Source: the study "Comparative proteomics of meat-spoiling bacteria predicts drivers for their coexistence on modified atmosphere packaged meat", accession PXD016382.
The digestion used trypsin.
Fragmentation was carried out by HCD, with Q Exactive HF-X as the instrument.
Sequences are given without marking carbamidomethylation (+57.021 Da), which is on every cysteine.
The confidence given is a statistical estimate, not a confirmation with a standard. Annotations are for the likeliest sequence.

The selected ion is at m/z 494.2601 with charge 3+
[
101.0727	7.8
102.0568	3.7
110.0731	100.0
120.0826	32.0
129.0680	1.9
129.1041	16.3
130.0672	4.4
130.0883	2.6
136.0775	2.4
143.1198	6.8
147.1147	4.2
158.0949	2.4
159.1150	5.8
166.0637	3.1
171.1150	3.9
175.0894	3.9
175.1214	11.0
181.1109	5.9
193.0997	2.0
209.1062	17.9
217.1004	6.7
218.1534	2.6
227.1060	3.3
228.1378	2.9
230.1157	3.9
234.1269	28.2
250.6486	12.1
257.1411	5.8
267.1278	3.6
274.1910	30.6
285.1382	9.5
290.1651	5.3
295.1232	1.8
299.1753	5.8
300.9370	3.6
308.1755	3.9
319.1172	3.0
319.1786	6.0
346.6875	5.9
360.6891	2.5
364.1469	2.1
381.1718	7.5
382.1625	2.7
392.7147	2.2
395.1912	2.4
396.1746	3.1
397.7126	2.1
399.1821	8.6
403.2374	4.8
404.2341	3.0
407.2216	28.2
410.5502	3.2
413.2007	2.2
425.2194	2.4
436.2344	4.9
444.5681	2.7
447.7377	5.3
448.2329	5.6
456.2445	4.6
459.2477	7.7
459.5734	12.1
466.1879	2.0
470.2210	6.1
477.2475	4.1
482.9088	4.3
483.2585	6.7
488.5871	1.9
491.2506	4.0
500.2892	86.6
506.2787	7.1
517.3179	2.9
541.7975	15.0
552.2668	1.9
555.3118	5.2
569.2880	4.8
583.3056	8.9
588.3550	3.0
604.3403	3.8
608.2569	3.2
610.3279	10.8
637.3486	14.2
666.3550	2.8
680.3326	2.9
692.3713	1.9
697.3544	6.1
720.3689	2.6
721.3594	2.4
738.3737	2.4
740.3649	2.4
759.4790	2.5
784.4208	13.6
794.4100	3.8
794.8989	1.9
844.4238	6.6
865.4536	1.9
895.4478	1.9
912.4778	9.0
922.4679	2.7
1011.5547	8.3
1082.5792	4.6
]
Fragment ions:
175.1214	y(1) +R
274.1910	y(2) +V
403.2374	y(3) +E
500.2892	y(4) +P
250.6486	y(4) 2+
637.3486	y(5) +H
319.1786	y(5) 2+
784.4208	y(6) +F
392.7147	y(6) 2+
912.4778	y(7) +Q
1011.5547	y(8) +V
506.2787	y(8) 2+
1082.5792	y(9) +A
541.7975	y(9) 2+
610.3279	y(10) 2+ +H
407.2216	y(10) 3+
456.2445	y(11) 3+ +F
399.1821	b(3) +NFH
470.2210	b(4) +A
569.2880	b(5) +V
697.3544	b(6) +Q
844.4238	b(7) +F
158.0949	y(1)-NH3
483.2585	y(4)-NH3
895.4478	y(7)-NH3
447.7377	y(7)-H2O 2+
448.2329	y(7)-NH3 2+
381.1718	b(3)-H2O
552.2668	b(5)-NH3
234.1269	a(2)
488.5871	p-NH3 3+
143.1198	internal AV-CO
171.1150	internal AV
181.1109	internal HA-CO
209.1062	internal HA
227.1060	internal PE
228.1378	internal VQ
257.1411	internal FH-CO
285.1382	internal FH
299.1753	internal AVQ
308.1755	internal HAV
413.2007	internal QFH
436.2344	internal HAVQ
101.0727	imm(Q)
102.0568	imm(E)
110.0731	imm(H)
120.0826	imm(F)
Proposed peptide: NFHAVQFHPEVR
Conf.: 0.99
Mods: none
Molecular formula: C68H97N21O17
Backbone bonds with an ion: 11 of 11
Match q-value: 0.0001